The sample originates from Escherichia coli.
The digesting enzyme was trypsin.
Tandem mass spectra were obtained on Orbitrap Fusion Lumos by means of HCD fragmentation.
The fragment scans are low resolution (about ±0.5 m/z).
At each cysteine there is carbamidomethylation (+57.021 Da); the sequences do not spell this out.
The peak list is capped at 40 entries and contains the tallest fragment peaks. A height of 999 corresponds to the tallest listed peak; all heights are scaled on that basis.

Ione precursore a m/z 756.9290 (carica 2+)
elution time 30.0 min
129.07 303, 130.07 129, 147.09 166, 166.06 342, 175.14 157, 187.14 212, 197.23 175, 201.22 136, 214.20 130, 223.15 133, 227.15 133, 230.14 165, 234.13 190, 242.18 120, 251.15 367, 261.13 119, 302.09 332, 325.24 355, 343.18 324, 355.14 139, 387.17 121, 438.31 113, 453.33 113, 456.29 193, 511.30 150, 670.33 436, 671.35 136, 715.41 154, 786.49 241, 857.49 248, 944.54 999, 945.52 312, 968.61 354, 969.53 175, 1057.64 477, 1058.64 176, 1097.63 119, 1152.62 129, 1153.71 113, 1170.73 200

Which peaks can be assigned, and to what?
y1 +R 175.14; y6 715.41; y7 +A 786.49; y8 +A 857.49; y9 +S 944.54; y10 +I 1057.64; y11 +L 1170.73; b3 +LTQ 343.18; b4 +L 456.29; y11-H2O 1152.62; b2-H2O 197.23; b3-H2O 325.24; b4-H2O 438.31; a2 187.14; y9 isotope 945.52; y10 isotope 1058.64

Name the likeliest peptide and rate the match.
* LTQLISAAQNQGIR | 99%

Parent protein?
Phosphofructokinase (pfkB, Q8XE22), residues 149 to 162.